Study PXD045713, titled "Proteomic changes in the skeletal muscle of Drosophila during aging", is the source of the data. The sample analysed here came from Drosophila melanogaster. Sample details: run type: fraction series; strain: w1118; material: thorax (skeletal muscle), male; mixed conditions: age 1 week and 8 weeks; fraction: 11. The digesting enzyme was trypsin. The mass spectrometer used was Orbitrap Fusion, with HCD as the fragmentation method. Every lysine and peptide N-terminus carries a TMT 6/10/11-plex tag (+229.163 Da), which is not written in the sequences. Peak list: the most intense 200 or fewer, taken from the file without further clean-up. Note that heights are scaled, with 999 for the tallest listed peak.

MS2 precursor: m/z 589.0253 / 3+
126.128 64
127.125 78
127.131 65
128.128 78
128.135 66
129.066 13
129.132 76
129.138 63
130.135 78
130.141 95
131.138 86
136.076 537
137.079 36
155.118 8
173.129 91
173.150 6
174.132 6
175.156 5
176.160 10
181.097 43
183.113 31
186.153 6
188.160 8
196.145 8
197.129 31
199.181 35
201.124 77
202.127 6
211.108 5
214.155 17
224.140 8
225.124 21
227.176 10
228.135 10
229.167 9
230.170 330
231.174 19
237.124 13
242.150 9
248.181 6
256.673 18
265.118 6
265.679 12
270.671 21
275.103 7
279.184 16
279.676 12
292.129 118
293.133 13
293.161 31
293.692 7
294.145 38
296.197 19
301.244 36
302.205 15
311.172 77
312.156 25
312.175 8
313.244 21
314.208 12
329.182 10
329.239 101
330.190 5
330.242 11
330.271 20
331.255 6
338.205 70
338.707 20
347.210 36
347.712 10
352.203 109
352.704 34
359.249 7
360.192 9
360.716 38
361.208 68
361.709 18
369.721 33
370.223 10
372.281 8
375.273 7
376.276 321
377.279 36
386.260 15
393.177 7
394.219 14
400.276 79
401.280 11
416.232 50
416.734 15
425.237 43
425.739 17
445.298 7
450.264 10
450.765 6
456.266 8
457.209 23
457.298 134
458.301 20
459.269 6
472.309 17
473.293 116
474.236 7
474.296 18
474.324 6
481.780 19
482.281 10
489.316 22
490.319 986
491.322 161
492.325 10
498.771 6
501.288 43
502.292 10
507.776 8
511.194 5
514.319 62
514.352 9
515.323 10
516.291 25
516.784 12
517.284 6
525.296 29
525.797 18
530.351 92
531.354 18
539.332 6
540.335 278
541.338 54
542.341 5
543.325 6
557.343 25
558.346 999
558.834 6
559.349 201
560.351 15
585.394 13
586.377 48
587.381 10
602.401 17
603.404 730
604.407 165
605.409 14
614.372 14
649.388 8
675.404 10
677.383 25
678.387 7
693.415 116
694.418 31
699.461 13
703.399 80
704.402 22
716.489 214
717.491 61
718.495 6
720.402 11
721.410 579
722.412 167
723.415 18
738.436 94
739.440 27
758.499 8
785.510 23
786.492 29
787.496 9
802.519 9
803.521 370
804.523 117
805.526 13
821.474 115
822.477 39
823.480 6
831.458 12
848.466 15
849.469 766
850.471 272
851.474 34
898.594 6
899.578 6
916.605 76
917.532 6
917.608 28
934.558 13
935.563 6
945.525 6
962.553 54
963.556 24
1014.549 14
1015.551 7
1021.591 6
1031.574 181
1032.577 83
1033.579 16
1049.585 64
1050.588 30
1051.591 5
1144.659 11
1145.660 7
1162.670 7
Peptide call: VAGTYQISLLNK
Conf.: confident
Mods: only the fixed ones; Calculated monoisotopic mass: 1764.0551 Da; Error: -0.6 ppm; Explained intensity: 87%; Cleavages seen: 11 of 11; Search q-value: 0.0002; Protein: Protein jagunal (jagn, Q7K1V5); Protein positions: 23-34; Neutral mass: 1764.054 Da; Residues whose order the peaks leave open: none
Peaks accounted for: 126.128 reporter, 127.125 reporter, 127.131 reporter, 128.128 reporter, 128.135 reporter, 129.066 internal-AG, 129.132 reporter, 129.138 reporter, 130.135 reporter, 130.141 reporter, 131.138 reporter, 136.076 immonium Y, 137.079 immonium Y isotope, 173.129 internal-IS-CO, 174.132 internal-IS-CO isotope, 183.113 internal-IS-H2O, 199.181 internal-LL-CO, 201.124 internal-IS, 202.127 internal-IS isotope, 214.155 internal-QI-CO, 227.176 internal-LL, 228.135 internal-LN, 230.170 cleaved tag, 231.174 cleaved tag isotope, 237.124 internal-TY-CO, 242.150 internal-QI, 265.118 internal-TY, 292.129 internal-YQ, 293.133 internal-YQ isotope, 293.692 y3-NH3++, 296.197 internal-ISL-H2O, 301.244 a1, 302.205 y3++, 311.172 internal-QIS-H2O, 312.175 internal-QIS-H2O isotope, 314.208 internal-ISL, 329.182 internal-QIS, 329.239 b1, 330.242 b1 isotope, 359.249 y1-NH3, 372.281 a2, 376.276 y1, 377.279 y1 isotope, 393.177 internal-TYQ, 400.276 b2, 401.280 b2 isotope, 457.298 b3, 458.301 b3 isotope, 472.309 y2-H2O, 473.293 y2-NH3, 474.296 y2-NH3 isotope, 490.319 y2, 491.322 y2 isotope, 492.325 y2 2nd isotope, 514.319 y7-NH3++, 530.351 a4, 531.354 a4 isotope, 540.335 b4-H2O, 541.338 b4-H2O isotope, 542.341 b4-H2O 2nd isotope, 558.346 b4, 559.349 b4 isotope, 560.351 b4 2nd isotope, 585.394 y3-H2O, 586.377 y3-NH3, 587.381 y3-NH3 isotope, 603.404 y3, 604.407 y3 isotope, 605.409 y3 2nd isotope, 693.415 a5, 694.418 a5 isotope, 699.461 y4-NH3, 703.399 b5-H2O, 704.402 b5-H2O isotope, 716.489 y4, 717.491 y4 isotope, 718.495 y4 2nd isotope, 721.410 b5, 722.412 b5 isotope, 723.415 b5 2nd isotope, 785.510 y5-H2O, 786.492 y5-NH3, 787.496 y5-NH3 isotope, 803.521 y5, 804.523 y5 isotope, 805.526 y5 2nd isotope, 821.474 a6, 822.477 a6 isotope, 823.480 a6 2nd isotope, 831.458 b6-H2O, 849.469 b6, 850.471 b6 isotope, 851.474 b6 2nd isotope, 898.594 y6-H2O, 899.578 y6-NH3, 916.605 y6, 917.608 y6 isotope, 934.558 a7, 935.563 a7 isotope, 945.525 b7-NH3, 962.553 b7, 963.556 b7 isotope, 1021.591 a8, 1031.574 b8-H2O, 1032.577 b8-H2O isotope, 1033.579 b8-H2O 2nd isotope, 1049.585 b8, 1050.588 b8 isotope, 1051.591 b8 2nd isotope, 1144.659 b9-H2O, 1145.660 b9-H2O isotope, 1162.670 b9